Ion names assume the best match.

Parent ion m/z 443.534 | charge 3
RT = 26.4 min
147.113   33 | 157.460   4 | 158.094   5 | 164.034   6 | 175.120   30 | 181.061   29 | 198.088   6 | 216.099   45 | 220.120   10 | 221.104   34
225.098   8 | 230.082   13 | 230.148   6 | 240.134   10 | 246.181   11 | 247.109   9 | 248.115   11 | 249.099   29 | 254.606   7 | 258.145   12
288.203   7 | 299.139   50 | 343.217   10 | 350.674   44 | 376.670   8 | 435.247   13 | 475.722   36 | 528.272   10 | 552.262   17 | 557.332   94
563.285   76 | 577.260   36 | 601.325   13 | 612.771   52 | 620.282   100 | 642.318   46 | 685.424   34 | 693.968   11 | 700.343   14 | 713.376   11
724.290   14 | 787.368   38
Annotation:
- 147.11: y_1
- 198.09: b_2-H2O
- 216.10: b_2
- 258.15: y_2-NH3
- 350.67: y_7^2
- 475.72: y_9^2
- 563.29: y_6
- 612.77: y_11-NH3^2
- 700.34: y_7
- 787.37: y_8
Proposed peptide: SQYYSHGSGSQK (confidence 0.99)
Explained intensity: 34%; Backbone bonds with an ion: 6 of 11; Observed mass: 1327.580 Da

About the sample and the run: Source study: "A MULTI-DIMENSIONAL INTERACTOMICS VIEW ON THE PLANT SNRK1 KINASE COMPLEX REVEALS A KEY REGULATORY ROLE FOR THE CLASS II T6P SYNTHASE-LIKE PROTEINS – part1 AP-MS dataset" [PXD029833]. The sample originates from Arabidopsis thaliana. Digestion: trypsin.